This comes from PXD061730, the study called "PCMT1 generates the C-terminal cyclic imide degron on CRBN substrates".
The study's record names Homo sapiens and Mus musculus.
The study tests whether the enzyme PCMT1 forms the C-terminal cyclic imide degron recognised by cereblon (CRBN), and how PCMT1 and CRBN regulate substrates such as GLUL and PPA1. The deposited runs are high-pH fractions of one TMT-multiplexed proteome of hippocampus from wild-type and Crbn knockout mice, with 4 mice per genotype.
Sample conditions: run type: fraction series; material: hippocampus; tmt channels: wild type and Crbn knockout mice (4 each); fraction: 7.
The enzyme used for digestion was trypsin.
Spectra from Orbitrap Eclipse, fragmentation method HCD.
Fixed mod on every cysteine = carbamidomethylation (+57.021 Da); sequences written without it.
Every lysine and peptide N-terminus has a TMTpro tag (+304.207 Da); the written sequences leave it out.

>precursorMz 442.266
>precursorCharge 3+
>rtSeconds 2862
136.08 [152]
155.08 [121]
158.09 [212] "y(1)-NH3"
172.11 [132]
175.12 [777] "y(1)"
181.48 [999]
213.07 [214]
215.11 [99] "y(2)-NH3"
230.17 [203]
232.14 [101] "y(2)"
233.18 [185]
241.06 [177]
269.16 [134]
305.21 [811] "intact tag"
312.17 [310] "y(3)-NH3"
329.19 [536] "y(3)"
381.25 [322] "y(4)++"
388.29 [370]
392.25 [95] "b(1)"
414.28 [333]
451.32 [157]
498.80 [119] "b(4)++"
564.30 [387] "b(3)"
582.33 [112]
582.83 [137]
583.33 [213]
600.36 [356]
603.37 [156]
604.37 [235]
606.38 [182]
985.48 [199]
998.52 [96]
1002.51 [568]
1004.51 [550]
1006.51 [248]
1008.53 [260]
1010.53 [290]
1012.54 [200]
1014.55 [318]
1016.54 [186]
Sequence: SGDKPGR
Confidence: confident
Theoretical neutral mass: 1323.7756 Da; Explained intensity: 33%; Observed mass: 1323.776 Da; Order not shown by the fragments: G2-D3